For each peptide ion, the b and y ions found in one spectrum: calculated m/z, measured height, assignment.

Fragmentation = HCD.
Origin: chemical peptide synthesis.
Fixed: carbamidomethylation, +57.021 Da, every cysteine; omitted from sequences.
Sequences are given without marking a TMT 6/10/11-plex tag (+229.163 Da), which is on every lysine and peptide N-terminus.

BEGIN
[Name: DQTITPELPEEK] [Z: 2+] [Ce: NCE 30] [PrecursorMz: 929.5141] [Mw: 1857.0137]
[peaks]
• peak(345.197, 44.0) b(1)
• peak(376.276, 43.0) y(1)
• peak(473.256, 28.0) b(2)
• peak(505.318, 27.0) y(2)
• peak(574.303, 55.0) b(3)
• peak(634.361, 2.0) y(3)
• peak(687.387, 65.0) b(4)
• peak(731.414, 96.0) y(4)
• peak(788.435, 100.0) b(5)
• peak(844.498, 24.0) y(5)
• peak(885.488, 3.0) b(6)
• peak(973.540, 3.0) y(6)
• peak(1014.531, 22.0) b(7)
• peak(1070.593, 87.0) y(7)
• peak(1127.615, 31.0) b(8)
• peak(1171.641, 35.0) y(8)
• peak(1284.725, 9.0) y(9)
• peak(1353.710, 4.0) b(10)
• peak(1385.773, 6.0) y(10)
• peak(1482.753, 4.0) b(11)
• peak(1513.831, 5.0) y(11)
END

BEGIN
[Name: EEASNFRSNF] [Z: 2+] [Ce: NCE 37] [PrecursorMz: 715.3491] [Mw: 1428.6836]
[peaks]
• peak(166.086, 6.0) y(1)
• peak(280.129, 4.0) y(2)
• peak(359.213, 45.0) b(1)
• peak(488.255, 56.0) b(2)
• peak(523.262, 13.0) y(4)
• peak(532.272, 36.0) b(7)++
• peak(559.292, 53.0) b(3)
• peak(575.788, 6.0) b(8)++
• peak(632.810, 21.0) b(9)++
• peak(646.325, 49.0) b(4)
• peak(670.331, 14.0) y(5)
• peak(760.367, 100.0) b(5)
• peak(784.374, 10.0) y(6)
• peak(871.406, 19.0) y(7)
• peak(907.436, 46.0) b(6)
• peak(942.443, 51.0) y(8)
• peak(1071.485, 40.0) y(9)
END

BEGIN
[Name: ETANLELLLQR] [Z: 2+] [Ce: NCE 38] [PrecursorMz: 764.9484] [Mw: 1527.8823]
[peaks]
• peak(175.119, 59.0) y(1)
• peak(303.178, 12.0) y(2)
• peak(359.213, 47.0) b(1)
• peak(416.262, 12.0) y(3)
• peak(460.260, 24.0) b(2)
• peak(529.346, 11.0) y(4)
• peak(531.298, 17.0) b(3)
• peak(642.430, 43.0) y(5)
• peak(645.341, 54.0) b(4)
• peak(758.425, 37.0) b(5)
• peak(771.472, 9.0) y(6)
• peak(884.556, 9.0) y(7)
• peak(887.467, 100.0) b(6)
• peak(998.599, 14.0) y(8)
• peak(1000.551, 57.0) b(7)
• peak(1069.636, 19.0) y(9)
• peak(1113.635, 27.0) b(8)
• peak(1170.684, 36.0) y(10)
• peak(1226.719, 7.0) b(9)
END

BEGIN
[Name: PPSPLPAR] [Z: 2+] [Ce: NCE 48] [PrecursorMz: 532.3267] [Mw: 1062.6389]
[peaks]
• peak(175.119, 100.0) y(1)
• peak(246.156, 3.2) y(2)
• peak(327.223, 9.7) b(1)
• peak(343.209, 34.4) y(3)
• peak(456.293, 3.2) y(4)
• peak(511.308, 64.5) b(3)
• peak(553.346, 19.4) y(5)
• peak(608.361, 2.1) b(4)
• peak(640.378, 5.4) y(6)
• peak(721.445, 12.9) b(5)
• peak(737.430, 23.7) y(7)
END

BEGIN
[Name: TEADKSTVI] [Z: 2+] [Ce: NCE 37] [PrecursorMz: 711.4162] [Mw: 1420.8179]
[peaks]
• peak(231.170, 6.0) y(2)
• peak(331.218, 20.0) b(1)
• peak(332.218, 3.0) y(3)
• peak(460.260, 26.0) b(2)
• peak(502.295, 18.0) b(5)++
• peak(531.298, 11.0) b(3)
• peak(545.811, 29.0) b(6)++
• peak(546.311, 15.0) y(8)++
• peak(596.335, 100.0) b(7)++
• peak(645.869, 75.0) b(8)++
• peak(646.325, 79.0) b(4)
• peak(776.508, 51.0) y(5)
• peak(891.535, 10.0) y(6)
• peak(962.572, 17.0) y(7)
• peak(1091.615, 13.0) y(8)
END

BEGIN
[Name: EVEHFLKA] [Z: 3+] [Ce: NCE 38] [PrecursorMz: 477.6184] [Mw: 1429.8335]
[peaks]
• peak(359.213, 13.0) b(1)
• peak(362.695, 66.0) b(4)++
• peak(422.766, 2.0) y(5)++
• peak(436.229, 8.0) b(5)++
• peak(447.313, 49.0) y(2)
• peak(458.281, 20.0) b(2)
• peak(492.771, 2.0) b(6)++
• peak(560.397, 46.0) y(3)
• peak(587.324, 100.0) b(3)
• peak(707.465, 24.0) y(4)
• peak(724.383, 19.0) b(4)
• peak(844.524, 1.0) y(5)
• peak(871.451, 1.0) b(5)
END

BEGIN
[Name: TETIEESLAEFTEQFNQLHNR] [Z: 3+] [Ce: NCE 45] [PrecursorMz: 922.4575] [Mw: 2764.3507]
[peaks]
• peak(175.119, 28.0) y(1)
• peak(289.162, 18.0) y(2)
• peak(331.218, 14.0) b(1)
• peak(426.221, 23.0) y(3)
• peak(460.260, 40.0) b(2)
• peak(539.305, 13.0) y(4)
• peak(561.308, 100.0) b(3)
• peak(667.363, 7.0) y(5)
• peak(674.392, 90.0) b(4)
• peak(781.406, 13.0) y(6)
• peak(803.435, 88.0) b(5)
• peak(928.475, 14.0) y(7)
• peak(932.477, 55.0) b(6)
• peak(1019.509, 46.0) b(7)
• peak(1056.533, 9.0) y(8)
• peak(1132.594, 8.0) b(8)
• peak(1185.576, 8.0) y(9)
• peak(1203.631, 4.0) b(9)
• peak(1286.624, 7.0) y(10)
• peak(1433.692, 3.0) y(11)
END

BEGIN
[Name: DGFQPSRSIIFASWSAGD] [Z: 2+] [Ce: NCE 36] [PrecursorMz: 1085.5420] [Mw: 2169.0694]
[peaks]
• peak(134.045, 11.0) y(1)
• peak(191.066, 45.0) y(2)
• peak(262.103, 9.0) y(3)
• peak(345.197, 100.0) b(1)
• peak(349.135, 18.0) y(4)
• peak(402.219, 26.0) b(2)
• peak(549.287, 45.0) b(3)
• peak(609.327, 34.0) b(9)++
• peak(665.869, 58.0) b(10)++
• peak(677.346, 93.0) b(4)
• peak(739.404, 60.0) b(11)++
• peak(774.922, 62.0) b(12)++
• peak(818.438, 77.0) b(13)++
• peak(861.430, 7.0) b(6)
• peak(911.478, 26.0) b(14)++
• peak(954.994, 29.0) b(15)++
• peak(990.512, 10.0) b(16)++
• peak(1017.531, 7.0) b(7)
• peak(1019.023, 8.0) b(17)++
• peak(1217.648, 9.0) b(9)
• peak(1330.732, 11.0) b(10)
• peak(1493.738, 16.0) y(14)
• peak(1635.869, 7.0) b(13)
END